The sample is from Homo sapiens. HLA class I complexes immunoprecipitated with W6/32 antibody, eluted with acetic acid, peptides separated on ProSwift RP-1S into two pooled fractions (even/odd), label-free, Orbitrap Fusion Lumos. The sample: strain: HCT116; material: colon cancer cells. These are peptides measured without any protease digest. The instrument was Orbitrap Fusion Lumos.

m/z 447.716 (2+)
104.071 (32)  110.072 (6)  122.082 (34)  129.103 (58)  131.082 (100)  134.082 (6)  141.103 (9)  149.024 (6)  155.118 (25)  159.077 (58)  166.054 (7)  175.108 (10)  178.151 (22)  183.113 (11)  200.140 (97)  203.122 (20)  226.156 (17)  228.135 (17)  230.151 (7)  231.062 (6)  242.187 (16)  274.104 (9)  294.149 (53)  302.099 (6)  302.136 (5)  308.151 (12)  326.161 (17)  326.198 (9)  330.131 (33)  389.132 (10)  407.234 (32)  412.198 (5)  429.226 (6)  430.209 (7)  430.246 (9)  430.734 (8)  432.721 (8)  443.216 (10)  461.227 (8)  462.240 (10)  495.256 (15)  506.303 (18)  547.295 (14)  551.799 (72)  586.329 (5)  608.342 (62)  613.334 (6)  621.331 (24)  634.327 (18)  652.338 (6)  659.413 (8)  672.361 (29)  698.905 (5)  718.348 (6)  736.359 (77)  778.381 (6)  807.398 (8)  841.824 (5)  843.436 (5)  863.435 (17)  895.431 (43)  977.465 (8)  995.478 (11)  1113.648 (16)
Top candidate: SADDVIKM[Oxidation]
Probability: 99%
Mods: oxidation on M8
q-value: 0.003
Protein: Kinesin-like protein KIF2C (KIF2C, Q99661)
Position in protein: 441-448
Species: Homo sapiens
Measured neutral mass: 893.417 Da
Residues whose order the peaks leave open: none
Assigned peaks:
y1	166.05
y2	294.15
y3	407.23
y4	506.30
y5	621.33
y6	736.36
y7	807.40
b2	159.08
b3	274.10
b4	389.13
y2-CH4SO	230.15
y6-CH4SO	672.36
y6-H2O	718.35
a2	131.08
ADD internal	302.10
DDV internal	330.13
DDVI internal	443.22